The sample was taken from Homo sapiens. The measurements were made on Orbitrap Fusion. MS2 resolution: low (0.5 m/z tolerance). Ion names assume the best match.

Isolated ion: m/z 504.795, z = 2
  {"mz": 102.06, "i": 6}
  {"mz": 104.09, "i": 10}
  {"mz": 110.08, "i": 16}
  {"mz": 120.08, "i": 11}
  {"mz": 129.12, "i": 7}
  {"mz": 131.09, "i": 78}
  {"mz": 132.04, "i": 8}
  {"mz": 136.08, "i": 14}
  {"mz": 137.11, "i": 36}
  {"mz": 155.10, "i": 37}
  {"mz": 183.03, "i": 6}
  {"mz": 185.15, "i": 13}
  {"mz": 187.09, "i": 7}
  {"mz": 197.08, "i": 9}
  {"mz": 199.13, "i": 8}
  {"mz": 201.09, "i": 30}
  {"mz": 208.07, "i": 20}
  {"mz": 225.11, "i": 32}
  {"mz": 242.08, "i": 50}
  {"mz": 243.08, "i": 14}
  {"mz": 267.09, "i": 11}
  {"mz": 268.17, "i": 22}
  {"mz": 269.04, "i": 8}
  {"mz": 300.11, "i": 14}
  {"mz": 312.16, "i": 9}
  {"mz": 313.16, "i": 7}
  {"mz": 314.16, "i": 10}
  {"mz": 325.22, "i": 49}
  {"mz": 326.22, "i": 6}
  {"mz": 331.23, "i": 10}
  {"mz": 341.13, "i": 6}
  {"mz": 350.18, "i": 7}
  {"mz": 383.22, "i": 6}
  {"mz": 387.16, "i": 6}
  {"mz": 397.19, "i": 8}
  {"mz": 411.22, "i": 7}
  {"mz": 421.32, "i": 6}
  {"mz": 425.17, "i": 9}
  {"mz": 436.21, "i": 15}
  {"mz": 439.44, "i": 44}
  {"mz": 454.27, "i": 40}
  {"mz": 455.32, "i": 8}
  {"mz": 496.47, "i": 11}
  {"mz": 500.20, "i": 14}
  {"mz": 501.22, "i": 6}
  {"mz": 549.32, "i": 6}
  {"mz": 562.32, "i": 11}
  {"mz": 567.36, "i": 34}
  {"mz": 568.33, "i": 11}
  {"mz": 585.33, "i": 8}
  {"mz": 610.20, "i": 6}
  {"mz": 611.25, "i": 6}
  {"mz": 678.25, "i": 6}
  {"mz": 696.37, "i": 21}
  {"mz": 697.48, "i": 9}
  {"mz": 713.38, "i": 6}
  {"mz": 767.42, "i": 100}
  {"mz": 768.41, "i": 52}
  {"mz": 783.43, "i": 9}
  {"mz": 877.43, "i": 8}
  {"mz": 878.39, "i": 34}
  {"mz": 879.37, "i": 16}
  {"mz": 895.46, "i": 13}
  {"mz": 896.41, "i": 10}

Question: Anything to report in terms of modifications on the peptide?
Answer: Yes, the following: a heavy SILAC label on K9.

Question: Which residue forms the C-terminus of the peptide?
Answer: That is lysine (K).

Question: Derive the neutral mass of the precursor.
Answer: Mass (neutral) 1007.575 Da, computed as (m/z − 1.00728) × 2.

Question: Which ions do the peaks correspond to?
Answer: 137.11 y1-H2O, 155.10 y1, 225.11 b2-NH3, 242.08 b2, 268.17 y2, 313.16 b3, 325.22 y3, 425.17 b4-NH3, 436.21 y4-H2O, 454.27 y4, 455.32 y4 isotope, 549.32 y5-H2O, 567.36 y5, 568.33 y5 isotope, 696.37 y6, 697.48 y6 isotope, 713.38 a7, 767.42 y7, 768.41 y7 isotope, 877.43 y8-H2O, 895.46 y8, 896.41 y8 isotope

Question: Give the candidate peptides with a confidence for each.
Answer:
* LQAEIEGLK[Label:13C(6)15N(2)] (very strong, 99%)